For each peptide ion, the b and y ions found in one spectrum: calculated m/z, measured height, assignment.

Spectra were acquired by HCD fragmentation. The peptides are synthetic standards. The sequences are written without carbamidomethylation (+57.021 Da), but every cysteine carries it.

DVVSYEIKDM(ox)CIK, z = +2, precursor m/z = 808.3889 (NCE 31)
147.113[18] y1,
215.103[100] b2,
260.197[9] y2,
314.171[37] b3,
401.203[23] b4,
420.228[8] y3,
462.238[7] y7^2+,
526.759[5] y8^2+,
567.263[18] y4,
608.291[17] y9^2+,
651.807[55] y10^2+,
682.290[22] y5,
693.309[13] b6,
701.341[49] y11^2+,
750.875[7] y12^2+,
806.393[4] b7,
810.385[33] y6,
923.469[35] y7,
1049.515[9] b9,
1052.511[31] y8,
1215.575[21] y9,
1302.607[48] y10,
1401.675[13] y11

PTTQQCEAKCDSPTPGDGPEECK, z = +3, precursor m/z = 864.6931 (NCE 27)
199.108[20] b2,
307.143[17] y2,
428.214[10] b4,
494.706[58] y9^2+,
556.273[9] b5,
593.756[21] y11^2+,
660.271[25] b11^2+,
662.281[7] y5,
703.787[17] b12^2+,
719.303[39] y6,
802.838[28] b14^2+,
916.383[13] b8,
937.388[14] b17^2+,
988.404[100] y9,
1018.903[10] y18^2+,
1082.933[9] y19^2+,
1186.505[31] y11,
1197.486[25] y21^2+,
1248.010[9] y22^2+,
1273.536[11] y12,
1406.568[15] b12

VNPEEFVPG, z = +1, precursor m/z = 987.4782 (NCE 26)
173.092[4] y2,
214.119[5] b2,
272.160[2] y3,
311.171[2] b3,
440.214[7] b4,
569.257[19] b5,
716.325[100] b6,
774.367[3] y7,
815.393[63] b7,
912.446[1] b8

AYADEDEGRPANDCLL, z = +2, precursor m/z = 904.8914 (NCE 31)
235.108[100] b2,
245.186[19] y2,
306.145[19] b3,
421.172[14] b4,
802.376[25] y7,
958.477[11] y8,
1007.406[48] b9,
1015.499[34] y9,
1144.542[15] y10,
1175.496[11] b11,
1259.568[32] y11,
1289.539[13] b12,
1388.611[26] y12,
1503.638[18] y13,
1574.675[18] y14

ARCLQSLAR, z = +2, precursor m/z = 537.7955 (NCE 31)
175.119[100] y1,
228.146[22] b2,
246.156[14] y2,
358.679[9] b6^2+,
359.240[9] y3,
388.176[8] b3,
415.221[7] b7^2+,
424.226[10] y7^2+,
446.272[34] y4,
450.740[3] b8^2+,
501.260[10] b4,
502.277[12] y8^2+,
574.331[45] y5,
629.319[23] b5,
687.415[37] y6,
716.351[30] b6,
829.435[44] b7,
847.445[100] y7,
900.472[63] b8

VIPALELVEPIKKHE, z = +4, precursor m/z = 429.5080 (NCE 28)
148.060[11] y1,
213.160[59] b2,
271.158[1] y4^2+,
285.119[30] y2,
310.213[19] b3,
327.191[3] y8^3+,
327.700[1] y5^2+,
364.885[11] y9^3+,
376.227[99] y6^2+,
381.250[70] b4,
413.214[11] y3,
440.748[25] y7^2+,
445.594[1] y11^3+,
490.282[73] y8^2+,
494.334[26] b5,
501.624[88] y13^3+,
539.319[3] y14^3+,
541.309[13] y4,
546.824[100] y9^2+,
611.346[51] y10^2+,
623.376[23] b6,
654.393[6] y5,
667.888[24] y11^2+,
703.406[18] y12^2+,
751.446[69] y6,
751.932[1] y13^2+,
880.489[16] y7,
979.557[7] y8

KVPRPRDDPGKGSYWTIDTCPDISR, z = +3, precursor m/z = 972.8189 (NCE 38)
175.119[27] y1,
262.151[9] y2,
367.743[5] b6^2+,
375.235[40] y3,
425.256[18] b7^2+,
482.770[100] b8^2+,
587.315[7] y5,
848.393[36] y7,
963.420[10] y8,
964.532[5] b8,
1076.504[9] y9